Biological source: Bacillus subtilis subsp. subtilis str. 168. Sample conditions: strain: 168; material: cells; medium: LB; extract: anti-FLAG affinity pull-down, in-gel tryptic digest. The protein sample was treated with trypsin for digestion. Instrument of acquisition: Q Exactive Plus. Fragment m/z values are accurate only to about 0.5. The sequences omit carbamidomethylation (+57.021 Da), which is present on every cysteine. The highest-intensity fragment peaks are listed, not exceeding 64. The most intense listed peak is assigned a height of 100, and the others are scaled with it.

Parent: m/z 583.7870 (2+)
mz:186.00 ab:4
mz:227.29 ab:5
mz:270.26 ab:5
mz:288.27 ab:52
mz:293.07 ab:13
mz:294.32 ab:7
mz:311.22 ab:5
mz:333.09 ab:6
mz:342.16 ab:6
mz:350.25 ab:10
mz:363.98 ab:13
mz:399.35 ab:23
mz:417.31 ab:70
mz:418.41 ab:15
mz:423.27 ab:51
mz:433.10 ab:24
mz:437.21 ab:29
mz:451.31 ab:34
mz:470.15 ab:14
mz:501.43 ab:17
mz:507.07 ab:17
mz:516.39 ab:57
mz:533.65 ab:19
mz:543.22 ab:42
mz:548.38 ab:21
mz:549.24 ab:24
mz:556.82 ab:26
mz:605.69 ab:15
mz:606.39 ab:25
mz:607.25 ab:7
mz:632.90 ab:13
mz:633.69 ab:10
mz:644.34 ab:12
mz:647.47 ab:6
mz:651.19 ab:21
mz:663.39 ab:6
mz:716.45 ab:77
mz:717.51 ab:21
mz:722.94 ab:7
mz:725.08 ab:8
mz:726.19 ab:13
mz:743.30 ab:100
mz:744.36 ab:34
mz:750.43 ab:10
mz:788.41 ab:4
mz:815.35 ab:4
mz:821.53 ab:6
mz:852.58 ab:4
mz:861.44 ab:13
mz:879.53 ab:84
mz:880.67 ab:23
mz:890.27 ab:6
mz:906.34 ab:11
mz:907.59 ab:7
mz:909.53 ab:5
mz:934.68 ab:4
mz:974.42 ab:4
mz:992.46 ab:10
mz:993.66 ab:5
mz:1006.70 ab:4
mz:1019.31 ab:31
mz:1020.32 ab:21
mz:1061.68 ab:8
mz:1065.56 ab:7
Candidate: TGEYEAVELR
Match confidence: 0.99
Also possible: none
Molecular formula: C50H79N13O19
Calculated mass: 1165.5615 Da
Precursor error: -1.8 ppm
Intensity explained: 46%
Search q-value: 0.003
Source protein: Enolase (eno, P37869)
Protein positions: 43-52
Taxon: Bacillus subtilis
Neutral mass: 1165.559 Da
Fragment ions: y2 (288.27) | y5 2+ (294.32) | y3-H2O (399.35) | y3 (417.31) | y3 isotope (418.41) | a4 (423.27) | b4 (451.31) | y4 (516.39) | b6 (651.19) | y6 (716.45) | y6 isotope (717.51) | b7 (750.43) | b8-H2O (861.44) | y7 (879.53) | y7 isotope (880.67) | b9-H2O (974.42) | b9 (992.46) | b9 isotope (993.66) | y9 (1065.56)